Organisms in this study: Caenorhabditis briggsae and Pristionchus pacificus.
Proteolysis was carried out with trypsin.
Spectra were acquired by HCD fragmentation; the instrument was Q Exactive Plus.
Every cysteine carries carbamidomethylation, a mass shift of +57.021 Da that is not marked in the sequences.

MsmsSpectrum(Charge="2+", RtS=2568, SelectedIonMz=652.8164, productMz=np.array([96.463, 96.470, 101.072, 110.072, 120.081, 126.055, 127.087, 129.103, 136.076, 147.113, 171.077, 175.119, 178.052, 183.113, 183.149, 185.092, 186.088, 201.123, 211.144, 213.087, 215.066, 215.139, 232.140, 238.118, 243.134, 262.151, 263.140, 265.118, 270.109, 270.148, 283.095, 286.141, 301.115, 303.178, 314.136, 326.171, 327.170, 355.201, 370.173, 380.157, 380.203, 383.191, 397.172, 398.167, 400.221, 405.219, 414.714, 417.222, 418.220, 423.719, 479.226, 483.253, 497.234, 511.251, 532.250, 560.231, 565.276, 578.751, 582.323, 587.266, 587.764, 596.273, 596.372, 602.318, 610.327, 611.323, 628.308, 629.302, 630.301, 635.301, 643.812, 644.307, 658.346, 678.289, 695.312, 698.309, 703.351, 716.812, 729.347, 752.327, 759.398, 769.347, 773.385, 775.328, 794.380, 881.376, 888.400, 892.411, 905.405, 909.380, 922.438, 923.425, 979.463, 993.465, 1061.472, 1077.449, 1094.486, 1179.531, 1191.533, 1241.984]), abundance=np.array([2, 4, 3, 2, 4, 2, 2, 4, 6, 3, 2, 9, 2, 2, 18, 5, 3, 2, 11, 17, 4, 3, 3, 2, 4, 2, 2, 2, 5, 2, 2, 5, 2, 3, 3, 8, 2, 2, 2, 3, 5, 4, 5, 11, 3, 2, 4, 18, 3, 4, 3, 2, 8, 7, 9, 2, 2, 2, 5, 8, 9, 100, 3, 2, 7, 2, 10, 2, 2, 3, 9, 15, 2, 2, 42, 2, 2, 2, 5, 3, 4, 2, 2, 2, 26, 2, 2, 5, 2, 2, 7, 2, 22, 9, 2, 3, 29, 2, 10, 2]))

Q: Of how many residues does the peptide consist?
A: Residue count: 11.

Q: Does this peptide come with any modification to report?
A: No modifications to list.

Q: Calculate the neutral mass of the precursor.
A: 1303.618 Da, which is the difference m/z − 1.00728 multiplied by 2.

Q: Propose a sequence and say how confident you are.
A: LPDGQVYDNQR
Confidence: secure

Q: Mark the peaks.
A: immonium Q (101.072), immonium Y (136.076), y1 (175.119), a2 (183.149), int(PD-CO) (185.092), int(GQ) (186.088), b2 (211.144), int(PD) (213.087), int(VY) (263.140), int(PDG) (270.109), int(DGQ) (301.115), y2 (303.178), b3 (326.171), a4 (355.201), b4 (383.191), int(PDGQ) (398.167), y3 (417.222), int(PDGQV) (497.234), b5 (511.251), y4 (532.250), y10-H2O²⁺ (587.266), y10-NH3²⁺ (587.764), y10²⁺ (596.273), precursor-H2O²⁺ (643.812), precursor-NH3²⁺ (644.307), y5-NH3 (678.289), y5 (695.312), b7 (773.385), y6 (794.380), y7-NH3 (905.405), y7 (922.438), y8 (979.463), y9 (1094.486), y10 (1191.533)

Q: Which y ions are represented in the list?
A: y1, y2, y3, y4, y5, y6, y7, y8, y9 and y10.